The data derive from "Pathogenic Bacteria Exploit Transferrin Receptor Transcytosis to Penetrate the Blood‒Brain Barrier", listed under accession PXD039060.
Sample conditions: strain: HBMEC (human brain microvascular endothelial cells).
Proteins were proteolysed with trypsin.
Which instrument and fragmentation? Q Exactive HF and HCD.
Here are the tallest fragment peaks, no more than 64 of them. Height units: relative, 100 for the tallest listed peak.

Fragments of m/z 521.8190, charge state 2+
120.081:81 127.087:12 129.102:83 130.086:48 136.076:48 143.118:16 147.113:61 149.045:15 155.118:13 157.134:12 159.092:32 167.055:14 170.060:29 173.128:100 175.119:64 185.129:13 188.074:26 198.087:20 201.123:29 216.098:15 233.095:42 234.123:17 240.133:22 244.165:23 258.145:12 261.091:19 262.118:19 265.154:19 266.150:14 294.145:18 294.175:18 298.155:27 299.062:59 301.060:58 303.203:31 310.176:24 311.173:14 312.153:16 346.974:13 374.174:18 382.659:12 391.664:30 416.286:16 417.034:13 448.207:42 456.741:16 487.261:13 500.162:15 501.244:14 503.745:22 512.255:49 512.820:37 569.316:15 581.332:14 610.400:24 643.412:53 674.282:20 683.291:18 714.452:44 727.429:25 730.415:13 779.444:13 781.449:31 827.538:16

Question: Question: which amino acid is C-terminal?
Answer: Lysine (K).

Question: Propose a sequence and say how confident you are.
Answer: QSLAGGIIGVK
Certainty: 99%

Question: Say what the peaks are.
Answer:
y1-H2O	129.10
y1-NH3	130.09
y1	147.11
b2-H2O	198.09
b2	216.10
y3	303.20
b3-H2O	311.17
b3-NH3	312.15
y4	416.29
y7	643.41
y8	714.45
b9-H2O	779.44
y9	827.54

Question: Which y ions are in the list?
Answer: y1, y3, y4, y7, y8 and y9.

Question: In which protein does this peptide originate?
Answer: Heterogeneous nuclear ribonucleoprotein K (HNRNPK, P61978), residues 153 to 163.